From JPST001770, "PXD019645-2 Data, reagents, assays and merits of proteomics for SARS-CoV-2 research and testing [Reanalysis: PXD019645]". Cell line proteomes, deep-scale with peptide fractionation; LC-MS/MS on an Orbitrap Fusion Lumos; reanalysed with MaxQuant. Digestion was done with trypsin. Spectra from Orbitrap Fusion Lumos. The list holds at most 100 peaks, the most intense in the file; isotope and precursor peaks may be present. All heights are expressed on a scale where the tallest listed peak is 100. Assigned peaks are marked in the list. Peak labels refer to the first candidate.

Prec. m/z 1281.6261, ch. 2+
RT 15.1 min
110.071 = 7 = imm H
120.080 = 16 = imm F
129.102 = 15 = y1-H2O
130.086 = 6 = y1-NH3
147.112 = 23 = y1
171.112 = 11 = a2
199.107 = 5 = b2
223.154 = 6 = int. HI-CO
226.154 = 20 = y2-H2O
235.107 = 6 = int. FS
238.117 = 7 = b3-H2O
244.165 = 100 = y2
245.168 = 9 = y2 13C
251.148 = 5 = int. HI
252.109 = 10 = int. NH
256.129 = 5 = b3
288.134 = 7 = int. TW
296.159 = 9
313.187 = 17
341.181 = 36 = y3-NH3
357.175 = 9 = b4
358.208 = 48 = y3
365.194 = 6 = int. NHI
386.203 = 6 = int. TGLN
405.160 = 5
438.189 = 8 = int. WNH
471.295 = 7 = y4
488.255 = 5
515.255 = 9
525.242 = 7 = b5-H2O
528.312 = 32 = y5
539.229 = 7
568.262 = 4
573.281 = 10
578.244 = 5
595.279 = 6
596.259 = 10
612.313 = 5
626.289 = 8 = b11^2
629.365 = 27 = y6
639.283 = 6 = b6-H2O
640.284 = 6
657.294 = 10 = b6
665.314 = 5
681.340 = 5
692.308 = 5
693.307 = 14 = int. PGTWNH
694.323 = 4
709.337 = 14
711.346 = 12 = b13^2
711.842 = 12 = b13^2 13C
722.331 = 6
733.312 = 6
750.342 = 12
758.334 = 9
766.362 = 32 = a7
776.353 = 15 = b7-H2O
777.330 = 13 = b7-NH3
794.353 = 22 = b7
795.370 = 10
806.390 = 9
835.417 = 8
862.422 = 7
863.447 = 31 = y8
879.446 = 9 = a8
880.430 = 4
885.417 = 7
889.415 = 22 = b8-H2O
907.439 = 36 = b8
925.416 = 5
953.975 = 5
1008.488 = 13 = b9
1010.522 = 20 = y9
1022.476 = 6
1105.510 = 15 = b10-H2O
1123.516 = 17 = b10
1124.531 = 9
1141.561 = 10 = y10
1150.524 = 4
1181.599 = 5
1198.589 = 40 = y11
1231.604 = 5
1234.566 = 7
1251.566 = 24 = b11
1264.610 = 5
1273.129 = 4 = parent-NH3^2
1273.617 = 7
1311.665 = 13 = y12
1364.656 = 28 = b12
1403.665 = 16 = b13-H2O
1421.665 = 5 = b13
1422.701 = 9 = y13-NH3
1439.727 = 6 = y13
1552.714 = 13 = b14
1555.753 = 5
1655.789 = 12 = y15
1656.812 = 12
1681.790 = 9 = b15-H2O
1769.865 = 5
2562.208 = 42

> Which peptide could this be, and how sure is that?
- TPGTWNHITDQIGMFSFTGLNPK, probability 0.99

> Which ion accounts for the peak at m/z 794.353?
Ion b7 is the peak at m/z 794.353: the first 7 residues (TPGTWNH), charge 1+.

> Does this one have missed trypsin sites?
None.

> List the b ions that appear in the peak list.
b2, b3, b4, b6, b7, b8, b9, b10, b11, b12, b13 and b14.

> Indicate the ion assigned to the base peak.
m/z 244.165 corresponds to y2, i.e. the last 2 residues (PK), charge 1+.